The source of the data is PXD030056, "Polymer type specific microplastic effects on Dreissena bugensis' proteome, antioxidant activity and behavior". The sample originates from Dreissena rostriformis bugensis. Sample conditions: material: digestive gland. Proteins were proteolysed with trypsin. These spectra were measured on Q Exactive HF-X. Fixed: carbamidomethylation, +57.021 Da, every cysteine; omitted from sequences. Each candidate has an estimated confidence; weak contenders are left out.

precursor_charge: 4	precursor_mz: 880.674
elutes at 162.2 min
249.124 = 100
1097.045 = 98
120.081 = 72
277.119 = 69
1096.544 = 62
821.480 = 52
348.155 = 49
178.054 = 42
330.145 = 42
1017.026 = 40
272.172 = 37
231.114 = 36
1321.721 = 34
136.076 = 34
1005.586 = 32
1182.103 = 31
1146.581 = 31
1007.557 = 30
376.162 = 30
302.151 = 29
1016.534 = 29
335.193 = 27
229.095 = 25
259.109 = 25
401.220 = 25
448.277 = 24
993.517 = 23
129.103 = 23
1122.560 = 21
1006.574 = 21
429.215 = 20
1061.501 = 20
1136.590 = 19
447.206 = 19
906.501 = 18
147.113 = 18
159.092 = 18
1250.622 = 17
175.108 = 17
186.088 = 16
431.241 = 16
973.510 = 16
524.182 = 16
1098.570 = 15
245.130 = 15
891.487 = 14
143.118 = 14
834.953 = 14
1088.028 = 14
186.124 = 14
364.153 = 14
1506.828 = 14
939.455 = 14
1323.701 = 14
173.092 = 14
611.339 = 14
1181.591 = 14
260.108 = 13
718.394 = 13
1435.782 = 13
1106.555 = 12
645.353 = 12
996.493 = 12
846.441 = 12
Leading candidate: NNFALGYSADDFTLNANVNDLQEFQSSIFHK
P(correct): 90%
Modified residues: none
Molecular formula: C157H227N41O52
Calculated mass: 3518.6379 Da
Share of listed intensity explained: 19%
Backbone bonds with an ion: 10 of 30
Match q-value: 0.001
Observed mass: 3518.667 Da
Fragment assignments:
249.124 = 100 ?
1097.045 = 98 ?
120.081 = 72 imm. F
277.119 = 69 ?
1096.544 = 62 ?
821.480 = 52 ?
348.155 = 49 ?
178.054 = 42 ?
330.145 = 42 ?
1017.026 = 40 ?
272.172 = 37 ?
231.114 = 36 ?
1321.721 = 34 ?
136.076 = 34 imm. Y
1005.586 = 32 ?
1182.103 = 31 ?
1146.581 = 31 ?
1007.557 = 30 ?
376.162 = 30 b3
302.151 = 29 ?
1016.534 = 29 ?
335.193 = 27 ?
229.095 = 25 b2
259.109 = 25 ?
401.220 = 25 ?
448.277 = 24 ?
993.517 = 23 y8
129.103 = 23 y1-H2O
1122.560 = 21 y9
1006.574 = 21 ?
429.215 = 20 ?
1061.501 = 20 ?
1136.590 = 19 ?
447.206 = 19 b4
906.501 = 18 ?
147.113 = 18 y1
159.092 = 18 ?
1250.622 = 17 y10
175.108 = 17 ?
186.088 = 16 ?
431.241 = 16 y3
973.510 = 16 ?
524.182 = 16 ?
1098.570 = 15 ?
245.130 = 15 ?
891.487 = 14 ?
143.118 = 14 ?
834.953 = 14 ?
1088.028 = 14 ?
186.124 = 14 ?
364.153 = 14 ?
1506.828 = 14 ?
939.455 = 14 ?
1323.701 = 14 ?
173.092 = 14 ?
611.339 = 14 ?
1181.591 = 14 ?
260.108 = 13 ?
718.394 = 13 y6
1435.782 = 13 ?
1106.555 = 12 ?
645.353 = 12 ?
996.493 = 12 ?
846.441 = 12 y7